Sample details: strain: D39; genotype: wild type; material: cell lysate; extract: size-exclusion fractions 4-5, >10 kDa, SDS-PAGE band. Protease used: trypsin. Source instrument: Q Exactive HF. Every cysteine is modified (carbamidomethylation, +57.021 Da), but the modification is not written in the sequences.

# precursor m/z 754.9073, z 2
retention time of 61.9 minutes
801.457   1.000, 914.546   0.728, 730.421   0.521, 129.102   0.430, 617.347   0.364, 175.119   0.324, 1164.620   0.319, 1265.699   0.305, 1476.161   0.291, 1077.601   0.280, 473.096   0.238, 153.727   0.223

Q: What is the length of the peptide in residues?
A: It contains 14 residues.

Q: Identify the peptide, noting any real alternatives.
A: KDTSYIALASNAVR (confidence 0.99)

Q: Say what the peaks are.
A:
m/z 175.119: y1
m/z 617.347: y6
m/z 730.421: y7
m/z 801.457: y8
m/z 914.546: y9
m/z 1077.601: y10
m/z 1164.620: y11
m/z 1265.699: y12